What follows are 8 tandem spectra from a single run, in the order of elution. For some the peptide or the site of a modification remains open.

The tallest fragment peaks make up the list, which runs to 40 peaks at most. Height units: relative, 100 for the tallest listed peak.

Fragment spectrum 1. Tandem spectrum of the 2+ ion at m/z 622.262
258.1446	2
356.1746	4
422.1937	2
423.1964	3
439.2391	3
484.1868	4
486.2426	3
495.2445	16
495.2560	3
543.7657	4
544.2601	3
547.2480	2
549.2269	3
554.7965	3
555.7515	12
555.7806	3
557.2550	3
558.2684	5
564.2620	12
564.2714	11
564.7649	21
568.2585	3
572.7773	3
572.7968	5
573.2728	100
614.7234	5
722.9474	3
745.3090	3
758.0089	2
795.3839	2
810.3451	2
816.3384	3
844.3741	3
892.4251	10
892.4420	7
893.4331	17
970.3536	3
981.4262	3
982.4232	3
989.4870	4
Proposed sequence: SS[Phospho]PPGHYYQK (prob. 0.55); S[Phospho]SPPGHYYQK (prob. 0.35)
Too few site-determining ions to place the modification firmly.
Taxon: Homo sapiens
Fragment ions (first sequence): y6 795.3839, y7 +P 892.4251, y8 +P 989.4870, y8²⁺ 495.2445, y2-NH3 258.1446, prec-H3PO4²⁺ 573.2728

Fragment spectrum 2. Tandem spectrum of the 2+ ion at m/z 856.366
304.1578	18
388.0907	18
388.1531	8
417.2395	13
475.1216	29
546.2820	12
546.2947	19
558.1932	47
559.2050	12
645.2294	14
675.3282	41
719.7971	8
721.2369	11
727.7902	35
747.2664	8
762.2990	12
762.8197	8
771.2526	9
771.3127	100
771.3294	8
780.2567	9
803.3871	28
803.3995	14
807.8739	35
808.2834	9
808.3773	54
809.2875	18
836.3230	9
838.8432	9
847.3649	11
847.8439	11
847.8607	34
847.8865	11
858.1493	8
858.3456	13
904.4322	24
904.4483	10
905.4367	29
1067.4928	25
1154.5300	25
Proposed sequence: GISGY[Phospho]SYTQEELER (prob. 0.99)
Modified residues: phosphorylation on Y5 | Bond coverage: 10 of 13 | Taxon: Homo sapiens
Fragment ions: y2 +ER 304.1578, y3 +L 417.2395, y4 +E 546.2820, y5 +E 675.3282, y6 +Q 803.3871, y7 +T 904.4322, y8 +Y 1067.4928, y9 +S 1154.5300, y11²⁺ +GY[Phospho] 727.7902, y12²⁺ +S 771.3127, b5 558.1932, b6 +S 645.2294, b7 +Y 808.2834, y12-H2O²⁺ 762.2990, prec-H2O²⁺ 847.3649, prec-NH3²⁺ 847.8439, internal SGY[Phospho] 388.0907, internal SGY[Phospho]S 475.1216

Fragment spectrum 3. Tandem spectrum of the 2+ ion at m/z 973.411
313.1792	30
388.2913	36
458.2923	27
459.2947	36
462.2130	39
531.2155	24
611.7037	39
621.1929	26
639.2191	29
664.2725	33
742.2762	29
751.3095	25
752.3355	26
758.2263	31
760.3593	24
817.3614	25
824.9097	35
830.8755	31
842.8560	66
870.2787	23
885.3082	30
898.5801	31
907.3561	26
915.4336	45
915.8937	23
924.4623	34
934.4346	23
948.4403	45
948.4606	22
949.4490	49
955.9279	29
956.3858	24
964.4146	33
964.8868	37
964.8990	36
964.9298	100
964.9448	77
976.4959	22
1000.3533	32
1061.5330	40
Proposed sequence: DFC[Carbamidomethyl]SQSC[Carbamidomethyl]LSTY[Phospho]ELKK (prob. 0.80); DFC[Carbamidomethyl]SQSC[Carbamidomethyl]LST[Phospho]YELKK (prob. 0.05); another sequence or form (prob. 0.15)
Too few site-determining ions to place the modification firmly.
Taxon: Homo sapiens
Fragment ions (first sequence): y3 +LKK 388.2913, y5 +Y[Phospho]E 760.3593, y7 +ST 948.4403, y8 +L 1061.5330, y14²⁺ 915.8937, b5-NH3 621.1929, prec-H2O²⁺ 964.4146, prec-NH3²⁺ 964.8990, y7 iso1 949.4490

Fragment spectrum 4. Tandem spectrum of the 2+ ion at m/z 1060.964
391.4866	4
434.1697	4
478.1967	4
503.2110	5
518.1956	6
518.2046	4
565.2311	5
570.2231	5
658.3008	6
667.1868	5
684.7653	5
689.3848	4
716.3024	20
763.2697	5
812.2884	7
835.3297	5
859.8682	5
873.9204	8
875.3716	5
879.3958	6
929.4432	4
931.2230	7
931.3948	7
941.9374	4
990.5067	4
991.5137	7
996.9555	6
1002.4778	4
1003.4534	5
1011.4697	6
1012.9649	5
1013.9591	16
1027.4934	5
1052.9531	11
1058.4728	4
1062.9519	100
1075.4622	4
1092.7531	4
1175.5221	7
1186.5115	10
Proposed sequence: SFENSPGDLGNSSLPTAGY[Phospho]K (prob. 0.75); SFENSPGDLGNSSLPT[Phospho]AGYK (prob. 0.10)
Too few site-determining ions to place the modification firmly.
Taxon: Homo sapiens
Fragment ions (first sequence): y4 518.2046, y6 +PT 716.3024, y9 +SSL 1003.4534, y17²⁺ 879.3958, b4 478.1967, b5 +S 565.2311

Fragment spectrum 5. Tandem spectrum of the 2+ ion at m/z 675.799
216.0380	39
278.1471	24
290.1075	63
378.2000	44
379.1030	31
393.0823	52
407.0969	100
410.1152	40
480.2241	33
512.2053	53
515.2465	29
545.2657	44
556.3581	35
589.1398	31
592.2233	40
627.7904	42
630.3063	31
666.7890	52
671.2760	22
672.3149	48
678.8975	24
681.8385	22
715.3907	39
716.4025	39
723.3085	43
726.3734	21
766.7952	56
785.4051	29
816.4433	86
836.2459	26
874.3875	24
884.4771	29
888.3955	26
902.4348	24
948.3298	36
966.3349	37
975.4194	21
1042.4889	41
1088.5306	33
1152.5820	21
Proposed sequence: YY[Phospho]QTC[Carbamidomethyl]GLLPR (prob. 0.75); Y[Phospho]YQTC[Carbamidomethyl]GLLPR (prob. 0.15)
Too few site-determining ions to place the modification firmly.
Taxon: Homo sapiens
Fragment ions (first sequence): y6 715.3907, y7 +T 816.4433, b2 +YY[Phospho] 407.0969, b7 966.3349, b6-NH3 836.2459, b7-H2O 948.3298, a2 379.1030, prec-H2O²⁺ 666.7890

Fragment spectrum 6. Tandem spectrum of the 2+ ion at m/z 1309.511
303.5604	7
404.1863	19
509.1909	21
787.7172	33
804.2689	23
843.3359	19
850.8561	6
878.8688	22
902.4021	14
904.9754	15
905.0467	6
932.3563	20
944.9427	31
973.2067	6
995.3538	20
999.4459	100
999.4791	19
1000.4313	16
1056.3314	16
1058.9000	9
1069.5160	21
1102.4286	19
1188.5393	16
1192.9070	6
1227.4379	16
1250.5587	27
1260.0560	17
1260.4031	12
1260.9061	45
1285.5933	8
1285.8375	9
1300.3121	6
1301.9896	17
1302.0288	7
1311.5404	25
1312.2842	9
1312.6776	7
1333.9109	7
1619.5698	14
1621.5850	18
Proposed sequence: YPEDDPDY[Phospho]C[Carbamidomethyl]VWVPPEGQSGDGR (prob. 0.45); Y[Phospho]PEDDPDYC[Carbamidomethyl]VWVPPEGQSGDGR (prob. 0.10); another sequence or form (prob. 0.45)
Too few site-determining ions to place the modification firmly.
Fragment ions (first sequence): y4 404.1863, y9 902.4021, y10 +P 999.4459, b12 1619.5698

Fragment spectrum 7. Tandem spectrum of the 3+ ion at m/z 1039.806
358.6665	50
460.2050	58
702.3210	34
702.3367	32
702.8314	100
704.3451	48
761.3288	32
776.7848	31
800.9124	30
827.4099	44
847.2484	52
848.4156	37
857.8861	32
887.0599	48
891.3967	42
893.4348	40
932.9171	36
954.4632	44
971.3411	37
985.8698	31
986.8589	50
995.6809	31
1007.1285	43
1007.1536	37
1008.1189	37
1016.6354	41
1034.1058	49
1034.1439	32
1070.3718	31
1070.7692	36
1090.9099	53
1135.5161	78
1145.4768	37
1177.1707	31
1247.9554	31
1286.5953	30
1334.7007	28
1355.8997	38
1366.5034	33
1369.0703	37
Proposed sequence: SSVSDAPVHIT[Phospho]ASGEPVPISEESEELDQK (prob. 0.15); S[Phospho]SVSDAPVHITASGEPVPISEESEELDQK (prob. 0.15); SSVS[Phospho]DAPVHITASGEPVPISEESEELDQK (prob. 0.10); SSVSDAPVHITAS[Phospho]GEPVPISEESEELDQK (prob. 0.10); another sequence or form (prob. 0.50)
Too few site-determining ions to place the modification firmly.
Fragment ions (first sequence): y7 848.4156, y12²⁺ 702.3367, y16²⁺ 893.4348, b17²⁺ 857.8861, b22²⁺ 1135.5161, prec-H3PO4³⁺ 1007.1536, prec-NH3³⁺ 1034.1439

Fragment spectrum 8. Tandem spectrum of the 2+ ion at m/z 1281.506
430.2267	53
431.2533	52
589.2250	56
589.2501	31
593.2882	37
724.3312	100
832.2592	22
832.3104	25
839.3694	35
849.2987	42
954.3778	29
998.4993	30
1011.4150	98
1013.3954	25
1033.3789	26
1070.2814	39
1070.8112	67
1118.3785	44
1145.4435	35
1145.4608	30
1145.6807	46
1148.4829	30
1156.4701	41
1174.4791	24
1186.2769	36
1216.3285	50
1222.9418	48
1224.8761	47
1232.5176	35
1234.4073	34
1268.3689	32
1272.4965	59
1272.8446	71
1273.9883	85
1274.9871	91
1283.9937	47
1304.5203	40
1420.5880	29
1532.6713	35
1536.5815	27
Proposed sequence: C[Carbamidomethyl]VEEAY[Phospho]SLLNEYGDDMYGPEK (prob. 0.85); C[Carbamidomethyl]VEEAYS[Phospho]LLNEYGDDMYGPEK (prob. 0.10)
Too few site-determining ions to place the modification firmly.
Modified residues: carbamidomethylation on C1 and phosphorylation on Y6 | Bond coverage: 10 of 20 | Taxon: Homo sapiens
Fragment ions (first sequence): y4 430.2267, y5 +Y 593.2882, y6 +M 724.3312, y7 +D 839.3694, y8 +D 954.3778, y9 +G 1011.4150, y10 +Y 1174.4791, b5 589.2250, b6 +Y[Phospho] 832.2592, b9 +SLL 1145.4608, y10-H2O 1156.4701, prec-H3PO4²⁺ 1232.5176, prec-H2O²⁺ 1272.4965

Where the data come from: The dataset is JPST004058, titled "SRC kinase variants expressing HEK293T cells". The sample under study is from Homo sapiens. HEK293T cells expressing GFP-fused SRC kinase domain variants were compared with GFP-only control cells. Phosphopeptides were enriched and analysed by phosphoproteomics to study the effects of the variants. Experimental condition: strain: HEK293T; material: cell lysate; extract: TiO2 phosphopeptide enrichment. Proteins were cut into peptides with trypsin.